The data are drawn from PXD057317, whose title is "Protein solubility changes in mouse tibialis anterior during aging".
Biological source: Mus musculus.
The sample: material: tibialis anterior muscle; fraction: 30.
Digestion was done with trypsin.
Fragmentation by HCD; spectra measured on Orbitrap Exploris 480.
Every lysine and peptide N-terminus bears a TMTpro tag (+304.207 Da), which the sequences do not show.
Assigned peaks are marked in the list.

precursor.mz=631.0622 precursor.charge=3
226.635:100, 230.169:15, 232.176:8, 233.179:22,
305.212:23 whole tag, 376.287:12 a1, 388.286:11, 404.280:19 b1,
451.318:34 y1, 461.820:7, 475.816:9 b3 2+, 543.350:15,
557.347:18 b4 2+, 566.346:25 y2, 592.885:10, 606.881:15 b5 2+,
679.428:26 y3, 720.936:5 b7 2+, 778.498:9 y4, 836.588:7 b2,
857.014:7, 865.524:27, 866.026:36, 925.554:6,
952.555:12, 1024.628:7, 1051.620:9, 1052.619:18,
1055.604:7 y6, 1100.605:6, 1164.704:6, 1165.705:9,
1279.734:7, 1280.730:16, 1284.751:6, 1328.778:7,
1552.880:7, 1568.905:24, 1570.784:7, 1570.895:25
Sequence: VKNYVIDK
Confidence in the match: 0.99
Theoretical neutral mass: 1890.1760 Da | Precursor mass error: -5.9 ppm | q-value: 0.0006 | Source protein: Titin (Ttn, A2ASS6) | Residues: 25936-25943 | Measured neutral mass: 1890.165 Da | Order taken from the database: none